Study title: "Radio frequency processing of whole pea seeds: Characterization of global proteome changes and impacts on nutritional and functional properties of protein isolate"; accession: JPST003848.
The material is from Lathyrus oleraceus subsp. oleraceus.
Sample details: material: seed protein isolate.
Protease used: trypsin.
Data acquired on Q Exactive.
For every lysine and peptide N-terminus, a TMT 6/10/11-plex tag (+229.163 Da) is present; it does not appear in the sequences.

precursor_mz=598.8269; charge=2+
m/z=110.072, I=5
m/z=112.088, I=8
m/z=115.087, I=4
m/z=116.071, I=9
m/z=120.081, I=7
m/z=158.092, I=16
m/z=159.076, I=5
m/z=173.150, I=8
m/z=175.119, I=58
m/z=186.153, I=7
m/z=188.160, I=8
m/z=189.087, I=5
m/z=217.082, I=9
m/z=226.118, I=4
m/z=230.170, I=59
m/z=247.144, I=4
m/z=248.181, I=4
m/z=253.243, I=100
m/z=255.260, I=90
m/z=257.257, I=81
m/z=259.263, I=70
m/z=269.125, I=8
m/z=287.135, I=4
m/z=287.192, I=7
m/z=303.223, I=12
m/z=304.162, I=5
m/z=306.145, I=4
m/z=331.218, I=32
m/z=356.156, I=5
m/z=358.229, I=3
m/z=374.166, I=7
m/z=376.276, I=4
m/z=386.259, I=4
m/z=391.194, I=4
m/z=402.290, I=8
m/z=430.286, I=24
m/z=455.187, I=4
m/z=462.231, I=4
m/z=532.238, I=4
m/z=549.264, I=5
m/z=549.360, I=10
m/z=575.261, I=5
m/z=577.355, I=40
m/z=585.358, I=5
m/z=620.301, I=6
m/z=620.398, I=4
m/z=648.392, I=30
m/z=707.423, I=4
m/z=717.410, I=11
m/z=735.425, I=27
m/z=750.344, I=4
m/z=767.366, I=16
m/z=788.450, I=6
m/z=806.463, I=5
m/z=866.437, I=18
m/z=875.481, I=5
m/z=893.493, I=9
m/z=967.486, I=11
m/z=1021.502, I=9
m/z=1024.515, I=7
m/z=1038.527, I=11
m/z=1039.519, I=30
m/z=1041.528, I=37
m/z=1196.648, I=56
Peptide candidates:
  TVFASASER | confident, 99%
PTMs: only the fixed ones
Mass error: -0.6 ppm
Share of listed intensity explained: 47%
Bonds covered: 8 of 8
Taxon: Pisum sativum
Neutral mass: 1195.639 Da
Residues whose order the peaks leave open: none
Identified fragments: 175.119 [y1], 304.162 [y2], 391.194 [y3], 462.231 [y4], 549.264 [y5], 620.301 [y6], 767.366 [y7], 866.437 [y8], 331.218 [b1], 430.286 [b2], 577.355 [b3], 648.392 [b4], 735.425 [b5], 806.463 [b6], 893.493 [b7], 158.092 [y1-NH3], 287.135 [y2-NH3], 374.166 [y3-NH3], 532.238 [y5-NH3], 750.344 [y7-NH3], 717.410 [b5-H2O], 788.450 [b6-H2O], 875.481 [b7-H2O], 303.223 [a1], 402.290 [a2], 549.360 [a3], 620.398 [a4], 1196.648 [parent], 306.145 [FAS internal], 112.088 [Imm-R-NH3], 120.081 [Imm-F], 230.170 [cleaved tag]